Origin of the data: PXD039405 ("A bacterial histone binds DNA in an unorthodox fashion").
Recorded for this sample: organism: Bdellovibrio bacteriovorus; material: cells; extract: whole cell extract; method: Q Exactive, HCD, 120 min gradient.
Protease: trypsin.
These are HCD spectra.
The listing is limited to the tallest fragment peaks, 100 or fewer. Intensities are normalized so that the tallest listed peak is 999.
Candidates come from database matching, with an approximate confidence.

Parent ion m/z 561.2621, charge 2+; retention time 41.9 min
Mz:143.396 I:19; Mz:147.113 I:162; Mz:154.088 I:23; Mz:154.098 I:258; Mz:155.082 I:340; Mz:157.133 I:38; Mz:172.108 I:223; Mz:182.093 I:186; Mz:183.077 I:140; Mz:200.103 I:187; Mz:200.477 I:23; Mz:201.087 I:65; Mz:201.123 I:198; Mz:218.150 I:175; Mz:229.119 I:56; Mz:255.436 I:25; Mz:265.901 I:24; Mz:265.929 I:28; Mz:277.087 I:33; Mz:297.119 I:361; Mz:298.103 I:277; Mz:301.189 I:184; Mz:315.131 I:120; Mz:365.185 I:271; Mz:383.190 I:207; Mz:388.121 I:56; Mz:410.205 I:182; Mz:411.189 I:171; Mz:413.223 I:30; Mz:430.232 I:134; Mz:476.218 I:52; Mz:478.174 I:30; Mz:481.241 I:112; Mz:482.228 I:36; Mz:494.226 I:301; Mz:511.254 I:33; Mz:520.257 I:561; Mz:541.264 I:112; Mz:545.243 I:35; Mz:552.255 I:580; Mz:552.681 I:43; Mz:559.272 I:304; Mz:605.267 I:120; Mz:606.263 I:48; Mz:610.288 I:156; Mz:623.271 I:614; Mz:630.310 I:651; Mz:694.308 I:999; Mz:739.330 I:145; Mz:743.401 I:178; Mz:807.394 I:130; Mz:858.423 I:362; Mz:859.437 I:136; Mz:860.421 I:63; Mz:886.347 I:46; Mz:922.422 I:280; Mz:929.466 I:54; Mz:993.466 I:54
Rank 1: QADLAEEM[Oxidation]AK
Probability: 0.99
Could also be: nothing close
Elemental formula: C45H76N12O19S | Monoisotopic mass: 1120.5070 Da | Bond coverage: 9 of 9 | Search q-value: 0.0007 | Protein: Uncharacterized protein (Bd2212, Q6ML11) | Residues: 526-535 | Protein's organism: Bdellovibrio bacteriovorus | Neutral mass: 1120.510 Da | Residues whose order the peaks leave open: none
Fragment annotation: {"y1": 147.113, "a2": 172.108, "b2-H2O": 182.093, "b2-NH3": 183.077, "b2": 200.103, "internal AE": 201.087, "y2-NH3": 201.123, "y2": 218.150, "internal DL": 229.119, "internal EM[Oxidation]": 277.087, "b3-H2O": 297.119, "b3-NH3": 298.103, "y3-CH4SO": 301.189, "b3": 315.131, "y3": 365.185, "b4-H2O": 410.205, "b4-NH3": 411.189, "y4-CH4SO": 430.232, "y4-H2O": 476.218, "b5-H2O": 481.241, "b5-NH3": 482.228, "y4": 494.226, "prec-H2O^2": 552.255, "y5-CH4SO": 559.272, "y5-H2O": 605.267, "b6-H2O": 610.288, "y5": 623.271, "y6-CH4SO": 630.310, "y6": 694.308, "b7-H2O": 739.330, "y7": 807.394, "y8-CH4SO": 858.423, "y8": 922.422, "y9": 993.466}